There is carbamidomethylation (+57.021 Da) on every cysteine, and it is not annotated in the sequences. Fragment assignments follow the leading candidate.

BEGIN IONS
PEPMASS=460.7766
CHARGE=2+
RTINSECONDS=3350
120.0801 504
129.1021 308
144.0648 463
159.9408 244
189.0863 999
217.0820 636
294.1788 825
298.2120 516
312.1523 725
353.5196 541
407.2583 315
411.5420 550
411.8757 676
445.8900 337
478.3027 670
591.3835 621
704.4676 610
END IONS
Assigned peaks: y2 294.18; y3 407.26; y4 478.30; y5 591.38; y6 704.47; b2 217.08; y1-H2O 129.10; b3-H2O 312.15; a2 189.09; internal LLA 298.21; imm. F 120.08
Candidate sequences:
1. DTLLAIFK (confidence 99%)
PTMs: none; Monoisotopic mass: 919.5379 Da; Precursor error: +0.8 ppm; Cleavages seen: 5 of 7; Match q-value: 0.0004; Source protein: Piwi domain-containing protein (ppw-1, Q86NJ8); Protein positions: 675-682; Precursor neutral mass: 919.539 Da; Order not fixed by the main ion series: D1-T2, F7-K8

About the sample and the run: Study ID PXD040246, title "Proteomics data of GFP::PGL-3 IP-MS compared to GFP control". Origin (species): Caenorhabditis elegans. Recorded for this sample: material: embryos; treatment: heat stress (26 °C); extract: GFP-Trap immunoprecipitation. Peptides were generated by digestion with trypsin. Instrument: Orbitrap Exploris 480, HCD.